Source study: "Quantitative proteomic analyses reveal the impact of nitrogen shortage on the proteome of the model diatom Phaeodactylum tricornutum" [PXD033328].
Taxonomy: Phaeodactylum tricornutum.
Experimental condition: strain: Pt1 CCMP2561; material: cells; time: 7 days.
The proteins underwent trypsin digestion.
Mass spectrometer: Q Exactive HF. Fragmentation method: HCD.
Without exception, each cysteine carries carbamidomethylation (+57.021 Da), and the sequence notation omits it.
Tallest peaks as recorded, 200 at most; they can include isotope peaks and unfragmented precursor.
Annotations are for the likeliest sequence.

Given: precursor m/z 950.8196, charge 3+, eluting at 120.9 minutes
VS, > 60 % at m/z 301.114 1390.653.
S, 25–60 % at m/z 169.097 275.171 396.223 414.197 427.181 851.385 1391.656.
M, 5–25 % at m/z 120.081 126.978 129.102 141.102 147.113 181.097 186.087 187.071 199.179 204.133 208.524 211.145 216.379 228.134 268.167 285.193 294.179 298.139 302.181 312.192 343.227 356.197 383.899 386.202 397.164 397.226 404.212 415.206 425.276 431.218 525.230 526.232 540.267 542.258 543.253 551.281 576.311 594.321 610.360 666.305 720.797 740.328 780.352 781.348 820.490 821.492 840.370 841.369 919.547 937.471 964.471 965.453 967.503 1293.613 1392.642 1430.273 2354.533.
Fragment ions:
m/z 147.11: y1
m/z 204.13: y2
m/z 275.17: y3
m/z 404.21: y4
m/z 551.28: y5
m/z 666.31: y6
m/z 780.35: y7
m/z 851.39: y8
m/z 964.47: y9
m/z 1390.65: y13
m/z 187.07: b2
m/z 301.11: b3
m/z 414.20: b4
m/z 542.26: b5
m/z 937.47: b9
m/z 129.10: y1-18
m/z 386.20: y4-18
m/z 525.23: b5-17
m/z 141.10: PA-28 internal
m/z 169.10: PA internal
m/z 186.09: AN internal
m/z 211.15: PI internal
m/z 228.13: NL internal
m/z 268.17: PIG internal
m/z 294.18: PTL-18 internal
m/z 298.14: PAE internal
m/z 312.19: PTL internal
m/z 396.22: QPIG internal
m/z 425.28: PTLL internal
m/z 427.18: PAEE internal
m/z 540.27: PAEEL internal
m/z 594.32: PIGQPT internal
m/z 120.08: F immonium
m/z 397.23: QPIG internal M+1
m/z 526.23: b5-17 M+1
m/z 781.35: y7 M+1
m/z 1391.66: y13 M+1
Likeliest peptide: DANLQPIGQPTLLVPAEELANDFEAGK (confidence 0.99)
Theoretical neutral mass: 2849.4447 Da | Precursor error: -2.7 ppm | Bond coverage: 15 of 26 | Protein match: peptidylprolyl isomerase (PHATRDRAFT_bd1648, B7S404) | Taxon: Phaeodactylum tricornutum